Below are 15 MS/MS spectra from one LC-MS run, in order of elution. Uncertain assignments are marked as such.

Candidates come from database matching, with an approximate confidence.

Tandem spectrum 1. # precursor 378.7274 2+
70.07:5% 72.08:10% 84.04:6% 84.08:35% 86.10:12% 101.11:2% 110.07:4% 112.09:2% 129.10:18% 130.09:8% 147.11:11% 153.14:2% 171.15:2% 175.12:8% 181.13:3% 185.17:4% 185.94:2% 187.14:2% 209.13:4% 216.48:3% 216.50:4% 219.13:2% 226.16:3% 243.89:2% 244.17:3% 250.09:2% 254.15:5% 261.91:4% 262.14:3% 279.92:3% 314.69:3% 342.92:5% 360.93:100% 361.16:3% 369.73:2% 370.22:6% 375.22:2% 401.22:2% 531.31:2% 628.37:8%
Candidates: no peptide assigned
Observed mass: 755.440 Da

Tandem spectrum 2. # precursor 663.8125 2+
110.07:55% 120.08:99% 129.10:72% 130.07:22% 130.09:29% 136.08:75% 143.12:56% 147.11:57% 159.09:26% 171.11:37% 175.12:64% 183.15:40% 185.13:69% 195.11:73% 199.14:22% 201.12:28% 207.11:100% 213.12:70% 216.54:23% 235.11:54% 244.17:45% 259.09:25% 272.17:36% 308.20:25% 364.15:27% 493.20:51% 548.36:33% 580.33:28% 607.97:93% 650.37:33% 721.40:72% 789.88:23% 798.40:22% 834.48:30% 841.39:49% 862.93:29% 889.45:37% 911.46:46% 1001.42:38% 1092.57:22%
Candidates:
#1 (+26.02)-VSLC(+57.02)GGGYC(+57.02)ISK, 0.40
#2 anything else, 0.60
Observed mass: 1325.610 Da
Marked peaks:
110.07:55% [none] 120.08:99% [none] 129.10:72% [y1-H2O] 130.07:22% [none] 130.09:29% [y1-NH3] 136.08:75% [Y immonium] 143.12:56% [none] 147.11:57% [y1] 159.09:26% [none] 171.11:37% [none] 175.12:64% [none] 183.15:40% [none] 185.13:69% [a2] 195.11:73% [b2-H2O] 199.14:22% [none] 201.12:28% [none] 207.11:100% [none] 213.12:70% [b2] 216.54:23% [none] 235.11:54% [none] 244.17:45% [none] 259.09:25% [none] 272.17:36% [none] 308.20:25% [b3-H2O] 364.15:27% [none] 493.20:51% [none] 548.36:33% [none] 580.33:28% [none] 607.97:93% [none] 650.37:33% [none] 721.40:72% [none] 789.88:23% [none] 798.40:22% [none] 834.48:30% [none] 841.39:49% [y8] 862.93:29% [none] 889.45:37% [none] 911.46:46% [none] 1001.42:38% [y9] 1092.57:22% [none]

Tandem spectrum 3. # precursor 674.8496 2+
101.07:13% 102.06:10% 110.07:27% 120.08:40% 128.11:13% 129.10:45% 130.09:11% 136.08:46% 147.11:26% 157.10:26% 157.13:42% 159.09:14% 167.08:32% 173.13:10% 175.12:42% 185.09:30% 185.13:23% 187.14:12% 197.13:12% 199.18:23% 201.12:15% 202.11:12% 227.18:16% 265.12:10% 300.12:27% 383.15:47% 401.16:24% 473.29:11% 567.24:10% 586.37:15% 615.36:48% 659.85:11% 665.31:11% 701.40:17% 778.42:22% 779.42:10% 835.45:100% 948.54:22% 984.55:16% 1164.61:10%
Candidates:
#1 (+42.01)-AADTIGYPVMIR, 0.85
#2 anything else, 0.15
Cleavages seen: 7 of 11
From protein: Carbamoyl-phosphate synthase [ammonia], mitochondrial (Cps1, Q8C196)
Species: Mus musculus
Observed mass: 1347.685 Da
Marked peaks:
101.07:13% [none] 102.06:10% [none] 110.07:27% [none] 120.08:40% [none] 128.11:13% [none] 129.10:45% [none] 130.09:11% [none] 136.08:46% [Y immonium] 147.11:26% [none] 157.10:26% [a2] 157.13:42% [none] 159.09:14% [none] 167.08:32% [b2-H2O] 173.13:10% [none] 175.12:42% [y1] 185.09:30% [b2] 185.13:23% [none] 187.14:12% [none] 197.13:12% [int(PV)] 199.18:23% [none] 201.12:15% [none] 202.11:12% [none] 227.18:16% [none] 265.12:10% [none] 300.12:27% [b3] 383.15:47% [b4-H2O] 401.16:24% [b4] 473.29:11% [none] 567.24:10% [none] 586.37:15% [none] 615.36:48% [y5] 659.85:11% [none] 665.31:11% [none] 701.40:17% [none] 778.42:22% [y6] 779.42:10% [none] 835.45:100% [y7] 948.54:22% [y8] 984.55:16% [none] 1164.61:10% [y10]

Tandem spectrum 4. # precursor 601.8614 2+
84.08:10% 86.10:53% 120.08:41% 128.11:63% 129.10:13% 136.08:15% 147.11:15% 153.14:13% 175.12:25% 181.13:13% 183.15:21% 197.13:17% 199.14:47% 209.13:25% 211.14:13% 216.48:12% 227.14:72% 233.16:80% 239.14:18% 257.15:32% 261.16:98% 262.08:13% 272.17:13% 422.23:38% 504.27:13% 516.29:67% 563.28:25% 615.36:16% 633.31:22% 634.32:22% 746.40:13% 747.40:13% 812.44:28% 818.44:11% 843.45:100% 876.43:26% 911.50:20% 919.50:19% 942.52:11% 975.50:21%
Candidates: no peptide assigned
Observed mass: 1201.708 Da

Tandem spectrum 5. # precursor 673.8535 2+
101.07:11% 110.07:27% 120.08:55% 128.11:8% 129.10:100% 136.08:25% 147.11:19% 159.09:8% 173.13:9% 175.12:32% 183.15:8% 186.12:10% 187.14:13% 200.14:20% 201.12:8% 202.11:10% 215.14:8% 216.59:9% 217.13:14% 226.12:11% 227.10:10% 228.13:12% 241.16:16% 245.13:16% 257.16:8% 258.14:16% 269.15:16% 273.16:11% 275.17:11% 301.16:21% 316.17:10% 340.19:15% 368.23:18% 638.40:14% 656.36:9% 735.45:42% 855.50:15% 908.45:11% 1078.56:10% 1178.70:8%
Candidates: no peptide assigned
Observed mass: 1345.692 Da

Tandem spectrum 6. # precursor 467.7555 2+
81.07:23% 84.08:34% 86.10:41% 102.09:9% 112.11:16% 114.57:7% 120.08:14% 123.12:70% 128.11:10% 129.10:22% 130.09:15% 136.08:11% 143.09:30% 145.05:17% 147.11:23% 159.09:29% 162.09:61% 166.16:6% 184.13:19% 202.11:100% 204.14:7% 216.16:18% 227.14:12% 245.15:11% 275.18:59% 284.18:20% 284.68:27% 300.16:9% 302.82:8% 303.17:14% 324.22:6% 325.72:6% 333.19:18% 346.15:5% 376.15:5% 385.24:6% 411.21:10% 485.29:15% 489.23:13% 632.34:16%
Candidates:
#1 (+26.02)-IYGELWK, 0.60
#2 anything else, 0.40
Observed mass: 933.496 Da
Marked peaks:
81.07:23% [none] 84.08:34% [K-NH3 immonium] 86.10:41% [L/I immonium] 102.09:9% [none] 112.11:16% [a1] 114.57:7% [none] 120.08:14% [none] 123.12:70% [none] 128.11:10% [none] 129.10:22% [y1-H2O] 130.09:15% [y1-NH3] 136.08:11% [Y immonium] 143.09:30% [none] 145.05:17% [none] 147.11:23% [y1] 159.09:29% [W immonium] 162.09:61% [none] 166.16:6% [none] 184.13:19% [none] 202.11:100% [none] 204.14:7% [none] 216.16:18% [none] 227.14:12% [none] 245.15:11% [none] 275.18:59% [a2] 284.18:20% [none] 284.68:27% [none] 300.16:9% [int(GEL)] 302.82:8% [none] 303.17:14% [b2] 324.22:6% [none] 325.72:6% [none] 333.19:18% [y2] 346.15:5% [none] 376.15:5% [none] 385.24:6% [none] 411.21:10% [none] 485.29:15% [none] 489.23:13% [b4] 632.34:16% [y5]

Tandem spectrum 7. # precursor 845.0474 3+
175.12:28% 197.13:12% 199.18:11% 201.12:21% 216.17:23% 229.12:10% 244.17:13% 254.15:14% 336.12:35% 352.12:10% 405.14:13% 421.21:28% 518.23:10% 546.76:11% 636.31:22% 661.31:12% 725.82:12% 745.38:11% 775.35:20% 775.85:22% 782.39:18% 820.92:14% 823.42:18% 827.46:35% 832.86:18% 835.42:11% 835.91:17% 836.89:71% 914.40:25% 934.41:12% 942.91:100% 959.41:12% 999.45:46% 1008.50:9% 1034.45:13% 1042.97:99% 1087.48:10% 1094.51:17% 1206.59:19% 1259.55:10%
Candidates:
#1 AC(+47.98)LISLGYDVENDRQGDAEFNR, 0.85
#2 anything else, 0.15
Cleavages seen: 11 of 21
From protein: Alpha-actinin-4 (Actn4, P57780)
Species: Mus musculus
Observed mass: 2532.120 Da
Marked peaks:
175.12:28% [y1] 197.13:12% [none] 199.18:11% [none] 201.12:21% [int(IS)] 216.17:23% [none] 229.12:10% [int(VE)] 244.17:13% [none] 254.15:14% [none] 336.12:35% [b3] 352.12:10% [none] 405.14:13% [none] 421.21:28% [none] 518.23:10% [b5-H2O] 546.76:11% [y9(2+)] 636.31:22% [y5] 661.31:12% [none] 725.82:12% [y12(2+)] 745.38:11% [none] 775.35:20% [y13(2+)] 775.85:22% [y13(2+) isotope] 782.39:18% [none] 820.92:14% [none] 823.42:18% [none] 827.46:35% [none] 832.86:18% [y14(2+)] 835.42:11% [none] 835.91:17% [none] 836.89:71% [none] 914.40:25% [y15(2+)] 934.41:12% [none] 942.91:100% [y16(2+)] 959.41:12% [none] 999.45:46% [y17(2+)] 1008.50:9% [none] 1034.45:13% [y18-NH3(2+)] 1042.97:99% [y18(2+)] 1087.48:10% [none] 1094.51:17% [none] 1206.59:19% [none] 1259.55:10% [none]

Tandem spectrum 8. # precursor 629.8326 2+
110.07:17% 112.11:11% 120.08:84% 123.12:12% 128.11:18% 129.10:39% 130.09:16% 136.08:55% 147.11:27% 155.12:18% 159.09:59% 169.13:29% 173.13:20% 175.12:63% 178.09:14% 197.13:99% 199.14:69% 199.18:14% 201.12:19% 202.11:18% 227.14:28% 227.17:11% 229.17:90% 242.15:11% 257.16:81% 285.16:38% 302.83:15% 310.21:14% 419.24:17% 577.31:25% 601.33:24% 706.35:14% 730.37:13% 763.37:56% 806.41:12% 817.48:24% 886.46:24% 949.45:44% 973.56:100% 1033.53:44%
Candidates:
#1 (+26.02)-LGIWGEGTPFR, 0.85
#2 anything else, 0.15
Cleavages seen: 7 of 10
Observed mass: 1257.651 Da
Marked peaks:
110.07:17% [none] 112.11:11% [a1] 120.08:84% [F immonium] 123.12:12% [none] 128.11:18% [none] 129.10:39% [none] 130.09:16% [none] 136.08:55% [none] 147.11:27% [none] 155.12:18% [none] 159.09:59% [W immonium] 169.13:29% [a2] 173.13:20% [none] 175.12:63% [y1] 178.09:14% [none] 197.13:99% [b2] 199.14:69% [none] 199.18:14% [none] 201.12:19% [none] 202.11:18% [none] 227.14:28% [none] 227.17:11% [none] 229.17:90% [none] 242.15:11% [none] 257.16:81% [none] 285.16:38% [none] 302.83:15% [none] 310.21:14% [b3] 419.24:17% [y3] 577.31:25% [y5] 601.33:24% [none] 706.35:14% [y6] 730.37:13% [none] 763.37:56% [y7] 806.41:12% [none] 817.48:24% [none] 886.46:24% [none] 949.45:44% [y8] 973.56:100% [none] 1033.53:44% [none]

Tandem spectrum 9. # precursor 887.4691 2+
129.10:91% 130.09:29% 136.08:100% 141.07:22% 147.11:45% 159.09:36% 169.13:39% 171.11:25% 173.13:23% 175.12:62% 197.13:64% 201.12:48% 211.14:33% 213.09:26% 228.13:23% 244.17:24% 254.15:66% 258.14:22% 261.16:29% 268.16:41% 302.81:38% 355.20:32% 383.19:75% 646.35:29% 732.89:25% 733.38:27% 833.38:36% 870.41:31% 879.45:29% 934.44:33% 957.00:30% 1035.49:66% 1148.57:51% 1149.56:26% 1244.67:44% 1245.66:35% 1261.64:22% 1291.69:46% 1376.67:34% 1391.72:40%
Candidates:
#1 (+26.02)-GGLEFGC(+57.02)GLFISHLIK, 0.40
#2 ALSSAQRQRLSSNNNK, 0.15
#3 anything else, 0.45
Observed mass: 1772.924 Da
Marked peaks, assuming the first:
129.10:91% [y1-H2O] 130.09:29% [y1-NH3] 136.08:100% [none] 141.07:22% [b2] 147.11:45% [y1] 159.09:36% [none] 169.13:39% [none] 171.11:25% [none] 173.13:23% [none] 175.12:62% [none] 197.13:64% [none] 201.12:48% [none] 211.14:33% [none] 213.09:26% [none] 228.13:23% [none] 244.17:24% [none] 254.15:66% [b3] 258.14:22% [none] 261.16:29% [none] 268.16:41% [none] 302.81:38% [none] 355.20:32% [a4] 383.19:75% [b4] 646.35:29% [none] 732.89:25% [none] 733.38:27% [none] 833.38:36% [none] 870.41:31% [none] 879.45:29% [none] 934.44:33% [none] 957.00:30% [none] 1035.49:66% [none] 1148.57:51% [none] 1149.56:26% [none] 1244.67:44% [y11] 1245.66:35% [none] 1261.64:22% [none] 1291.69:46% [none] 1376.67:34% [none] 1391.72:40% [none]

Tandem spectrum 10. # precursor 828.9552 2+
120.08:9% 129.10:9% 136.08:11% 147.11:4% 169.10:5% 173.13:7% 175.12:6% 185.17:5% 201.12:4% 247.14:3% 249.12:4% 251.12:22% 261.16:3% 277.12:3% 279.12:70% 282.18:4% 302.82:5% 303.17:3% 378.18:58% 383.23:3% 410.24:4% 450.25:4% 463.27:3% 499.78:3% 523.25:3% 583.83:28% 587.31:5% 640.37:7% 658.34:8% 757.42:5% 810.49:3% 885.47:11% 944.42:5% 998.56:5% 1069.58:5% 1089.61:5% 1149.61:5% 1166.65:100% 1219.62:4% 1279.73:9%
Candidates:
#1 MFVIPALQVAHFQR, 0.99
Cleavages seen: 11 of 13
Observed mass: 1655.896 Da
Marked peaks:
120.08:9% [F immonium] 129.10:9% [none] 136.08:11% [none] 147.11:4% [none] 169.10:5% [int(PA)] 173.13:7% [none] 175.12:6% [y1] 185.17:5% [none] 201.12:4% [none] 247.14:3% [int(FV)] 249.12:4% [none] 251.12:22% [a2] 261.16:3% [none] 277.12:3% [none] 279.12:70% [b2] 282.18:4% [int(IPA)] 302.82:5% [none] 303.17:3% [none] 378.18:58% [b3] 383.23:3% [none] 410.24:4% [int(PALQ)] 450.25:4% [y3] 463.27:3% [none] 499.78:3% [y8(2+)] 523.25:3% [none] 583.83:28% [y10(2+)] 587.31:5% [y4] 640.37:7% [y11(2+)] 658.34:8% [y5] 757.42:5% [y6] 810.49:3% [none] 885.47:11% [y7] 944.42:5% [none] 998.56:5% [y8] 1069.58:5% [y9] 1089.61:5% [none] 1149.61:5% [y10-NH3] 1166.65:100% [y10] 1219.62:4% [none] 1279.73:9% [y11]

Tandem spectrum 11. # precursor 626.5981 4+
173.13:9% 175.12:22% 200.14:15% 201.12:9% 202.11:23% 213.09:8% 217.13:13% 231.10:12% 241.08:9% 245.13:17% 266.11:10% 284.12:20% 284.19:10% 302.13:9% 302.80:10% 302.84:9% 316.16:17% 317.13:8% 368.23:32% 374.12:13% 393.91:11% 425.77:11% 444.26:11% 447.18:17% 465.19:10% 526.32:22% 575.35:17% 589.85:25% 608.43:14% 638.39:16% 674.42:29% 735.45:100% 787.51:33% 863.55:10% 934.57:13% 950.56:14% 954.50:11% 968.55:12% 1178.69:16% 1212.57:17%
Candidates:
#1 (+42.01)-DTDIAVHTFLGIPFAKPPVGPLR, 0.35
#2 anything else, 0.65
Observed mass: 2502.363 Da
Marked peaks:
173.13:9% [none] 175.12:22% [y1] 200.14:15% [int(AK)] 201.12:9% [none] 202.11:23% [none] 213.09:8% [none] 217.13:13% [int(PF-CO)] 231.10:12% [a2] 241.08:9% [b2-H2O] 245.13:17% [int(PF)] 266.11:10% [none] 284.12:20% [none] 284.19:10% [none] 302.13:9% [none] 302.80:10% [none] 302.84:9% [none] 316.16:17% [int(PFA)] 317.13:8% [none] 368.23:32% [y7(2+)] 374.12:13% [b3] 393.91:11% [none] 425.77:11% [none] 444.26:11% [int(PFAK)] 447.18:17% [none] 465.19:10% [none] 526.32:22% [none] 575.35:17% [none] 589.85:25% [y11(2+)] 608.43:14% [none] 638.39:16% [y6] 674.42:29% [none] 735.45:100% [y7] 787.51:33% [none] 863.55:10% [y8] 934.57:13% [y9] 950.56:14% [none] 954.50:11% [none] 968.55:12% [none] 1178.69:16% [y11] 1212.57:17% [b11]

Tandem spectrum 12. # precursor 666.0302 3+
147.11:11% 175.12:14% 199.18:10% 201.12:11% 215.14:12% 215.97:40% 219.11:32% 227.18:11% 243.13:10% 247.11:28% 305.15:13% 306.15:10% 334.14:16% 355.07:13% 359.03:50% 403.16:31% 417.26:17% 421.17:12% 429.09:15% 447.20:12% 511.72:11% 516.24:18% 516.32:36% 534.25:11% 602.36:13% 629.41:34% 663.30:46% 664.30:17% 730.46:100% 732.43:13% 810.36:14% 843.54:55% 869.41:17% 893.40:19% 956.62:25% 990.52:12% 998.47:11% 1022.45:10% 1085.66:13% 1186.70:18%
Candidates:
#1 (+26.02)-YGSSLEFTELLTLVNRK, 0.90
Cleavages seen: 14 of 16
From protein: Caspase-6 (Casp6, O08738)
Species: Mus musculus
Observed mass: 1995.069 Da
Marked peaks:
147.11:11% [y1] 175.12:14% [none] 199.18:10% [int(LL-CO)] 201.12:11% [int(SL)] 215.14:12% [int(LT)] 215.97:40% [none] 219.11:32% [a2] 227.18:11% [int(LL)] 243.13:10% [int(LE)] 247.11:28% [b2] 305.15:13% [none] 306.15:10% [a3] 334.14:16% [b3] 355.07:13% [none] 359.03:50% [none] 403.16:31% [b4-H2O] 417.26:17% [y3] 421.17:12% [b4] 429.09:15% [none] 447.20:12% [none] 511.72:11% [none] 516.24:18% [b5-H2O] 516.32:36% [y4] 534.25:11% [b5] 602.36:13% [none] 629.41:34% [y5] 663.30:46% [b6] 664.30:17% [none] 730.46:100% [y6] 732.43:13% [none] 810.36:14% [b7] 843.54:55% [y7] 869.41:17% [none] 893.40:19% [b8-H2O] 956.62:25% [y8] 990.52:12% [none] 998.47:11% [none] 1022.45:10% [b9-H2O] 1085.66:13% [y9] 1186.70:18% [y10]

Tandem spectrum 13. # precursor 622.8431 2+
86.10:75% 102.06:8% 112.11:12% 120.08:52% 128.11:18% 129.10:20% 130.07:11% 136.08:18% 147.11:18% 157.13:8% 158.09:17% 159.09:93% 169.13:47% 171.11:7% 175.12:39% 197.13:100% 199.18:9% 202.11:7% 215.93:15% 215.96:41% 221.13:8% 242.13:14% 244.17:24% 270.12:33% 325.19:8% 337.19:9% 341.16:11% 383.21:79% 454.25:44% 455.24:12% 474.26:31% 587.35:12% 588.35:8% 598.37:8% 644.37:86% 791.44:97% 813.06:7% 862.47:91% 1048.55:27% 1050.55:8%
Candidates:
#1 (+26.02)-IGWAFGLGLER, 0.90
Cleavages seen: 7 of 10
From protein: Phenylalanine--tRNA ligase, mitochondrial (Fars2, Q99M01)
Species: Mus musculus
Observed mass: 1243.672 Da
Marked peaks:
86.10:75% [L/I immonium] 102.06:8% [E immonium] 112.11:12% [a1] 120.08:52% [F immonium] 128.11:18% [none] 129.10:20% [none] 130.07:11% [none] 136.08:18% [none] 147.11:18% [none] 157.13:8% [none] 158.09:17% [y1-NH3] 159.09:93% [W immonium] 169.13:47% [a2] 171.11:7% [int(GL)] 175.12:39% [y1] 197.13:100% [b2] 199.18:9% [none] 202.11:7% [none] 215.93:15% [none] 215.96:41% [none] 221.13:8% [none] 242.13:14% [none] 244.17:24% [none] 270.12:33% [none] 325.19:8% [none] 337.19:9% [none] 341.16:11% [none] 383.21:79% [b3] 454.25:44% [b4] 455.24:12% [none] 474.26:31% [y4] 587.35:12% [y5] 588.35:8% [none] 598.37:8% [none] 644.37:86% [y6] 791.44:97% [y7] 813.06:7% [none] 862.47:91% [y8] 1048.55:27% [y9] 1050.55:8% [none]

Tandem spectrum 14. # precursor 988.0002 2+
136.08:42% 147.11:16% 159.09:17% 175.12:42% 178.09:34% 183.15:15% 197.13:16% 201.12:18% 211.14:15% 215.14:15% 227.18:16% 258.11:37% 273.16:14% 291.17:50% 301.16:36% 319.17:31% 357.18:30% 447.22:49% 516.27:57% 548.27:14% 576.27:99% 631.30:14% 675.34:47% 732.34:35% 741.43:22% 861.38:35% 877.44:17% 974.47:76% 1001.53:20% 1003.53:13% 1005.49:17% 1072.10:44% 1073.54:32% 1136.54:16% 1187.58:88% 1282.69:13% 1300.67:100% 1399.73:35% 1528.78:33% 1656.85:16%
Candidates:
#1 (+42.01)-YLQEVINVLETDGHFR, 0.90
Cleavages seen: 12 of 15
From protein: Nucleobindin-1 (Nucb1, Q02819)
Species: Mus musculus
Observed mass: 1973.986 Da
Marked peaks:
136.08:42% [Y immonium] 147.11:16% [none] 159.09:17% [none] 175.12:42% [y1] 178.09:34% [a1] 183.15:15% [none] 197.13:16% [none] 201.12:18% [none] 211.14:15% [none] 215.14:15% [none] 227.18:16% [none] 258.11:37% [int(QE)] 273.16:14% [none] 291.17:50% [a2] 301.16:36% [b2-H2O] 319.17:31% [b2] 357.18:30% [int(QEV)] 447.22:49% [b3] 516.27:57% [y4] 548.27:14% [a4] 576.27:99% [b4] 631.30:14% [y5] 675.34:47% [b5] 732.34:35% [y6] 741.43:22% [none] 861.38:35% [y7] 877.44:17% [none] 974.47:76% [y8] 1001.53:20% [b8] 1003.53:13% [none] 1005.49:17% [none] 1072.10:44% [none] 1073.54:32% [y9] 1136.54:16% [none] 1187.58:88% [y10] 1282.69:13% [none] 1300.67:100% [y11] 1399.73:35% [y12] 1528.78:33% [y13] 1656.85:16% [y14]

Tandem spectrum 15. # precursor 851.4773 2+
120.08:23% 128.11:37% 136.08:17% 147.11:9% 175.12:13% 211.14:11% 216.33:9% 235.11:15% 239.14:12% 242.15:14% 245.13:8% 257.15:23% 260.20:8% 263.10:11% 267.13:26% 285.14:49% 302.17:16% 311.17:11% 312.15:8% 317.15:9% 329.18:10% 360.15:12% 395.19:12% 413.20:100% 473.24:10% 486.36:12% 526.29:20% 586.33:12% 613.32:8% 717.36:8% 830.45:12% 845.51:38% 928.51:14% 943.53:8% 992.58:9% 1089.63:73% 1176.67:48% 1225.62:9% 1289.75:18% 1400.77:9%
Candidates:
#1 (+42.01)-IEQLSPFPFDLLLK, 0.80
#2 anything else, 0.20
Observed mass: 1700.940 Da
Marked peaks:
120.08:23% [F immonium] 128.11:37% [a1] 136.08:17% [none] 147.11:9% [y1] 175.12:13% [none] 211.14:11% [none] 216.33:9% [none] 235.11:15% [int(FD-CO)] 239.14:12% [none] 242.15:14% [int(QL)] 245.13:8% [int(PF)] 257.15:23% [a2] 260.20:8% [y2] 263.10:11% [int(FD)] 267.13:26% [b2-H2O] 285.14:49% [b2] 302.17:16% [none] 311.17:11% [int(QLS-H2O)] 312.15:8% [none] 317.15:9% [none] 329.18:10% [int(QLS)] 360.15:12% [int(PFD)] 395.19:12% [b3-H2O] 413.20:100% [b3] 473.24:10% [int(PFDL)] 486.36:12% [y4] 526.29:20% [b4] 586.33:12% [none] 613.32:8% [b5] 717.36:8% [int(PFPFDL)] 830.45:12% [none] 845.51:38% [y7] 928.51:14% [none] 943.53:8% [none] 992.58:9% [y8] 1089.63:73% [y9] 1176.67:48% [y10] 1225.62:9% [none] 1289.75:18% [y11] 1400.77:9% [y12-NH3]

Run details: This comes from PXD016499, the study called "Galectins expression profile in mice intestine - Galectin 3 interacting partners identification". Species: Mus musculus. The study asks whether glycolipid- and galectin-driven (GL-Lect) endocytosis operates in mouse intestinal enterocytes. Galectins in jejunum enterocyte lysates were enriched with lactose beads and identified by MS. His-tagged galectin-3 bound to jejunum (versus PBS alone) was pulled down with Ni-NTA to identify its binding partners. Conditions of this sample: strain: C57BL/6; material: jejunum enterocytes. Protein cleavage by trypsin. Peptide fragmentation: HCD.